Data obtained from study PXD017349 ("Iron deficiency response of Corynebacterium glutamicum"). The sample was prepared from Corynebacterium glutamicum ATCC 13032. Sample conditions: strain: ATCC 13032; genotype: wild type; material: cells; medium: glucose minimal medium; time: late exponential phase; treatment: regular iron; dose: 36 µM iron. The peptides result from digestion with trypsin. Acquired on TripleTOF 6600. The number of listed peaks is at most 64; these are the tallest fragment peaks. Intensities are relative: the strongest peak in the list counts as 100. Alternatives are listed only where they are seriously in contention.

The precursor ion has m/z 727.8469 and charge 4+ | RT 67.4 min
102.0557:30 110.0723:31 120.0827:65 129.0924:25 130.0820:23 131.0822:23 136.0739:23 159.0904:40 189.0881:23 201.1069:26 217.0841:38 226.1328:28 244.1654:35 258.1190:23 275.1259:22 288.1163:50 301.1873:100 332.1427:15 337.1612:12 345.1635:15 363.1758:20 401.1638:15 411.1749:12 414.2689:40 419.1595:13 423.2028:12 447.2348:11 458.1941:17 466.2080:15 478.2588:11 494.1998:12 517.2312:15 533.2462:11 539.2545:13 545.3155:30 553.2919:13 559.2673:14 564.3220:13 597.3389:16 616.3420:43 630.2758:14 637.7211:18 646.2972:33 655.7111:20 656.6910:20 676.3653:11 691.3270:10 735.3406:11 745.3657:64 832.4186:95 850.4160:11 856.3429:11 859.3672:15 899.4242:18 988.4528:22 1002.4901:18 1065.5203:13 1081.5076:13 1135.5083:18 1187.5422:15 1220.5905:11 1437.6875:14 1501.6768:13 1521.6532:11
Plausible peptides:
  SAFGWVNHHQEINEEQGISEAMIGPK, probability 90%
Error: -0.9 ppm; Share of listed intensity explained: 42%; Cleavages seen: 7 of 25; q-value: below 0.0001; Protein: Lactoylglutathione lyase and related lyases (Cgl1217, Q8NR47); Position in protein: 36-61; Precursor neutral mass: 2907.358 Da; Stretches of unproven order: S1-H8, H9-I18, S19-E20, P25-K26
Marked peaks: 301.19 -> y3, 832.42 -> y8, 120.08 -> immonium F, 288.12 -> int SEA, 616.34 -> y6, 414.27 -> y4, 159.09 -> immonium W, 244.17 -> y2, 110.07 -> immonium H, 545.32 -> y5, 102.06 -> immonium E, 131.08 -> a2, 899.42 -> b8, 419.16 -> int SEAM, 1065.52 -> y19-NH3^2+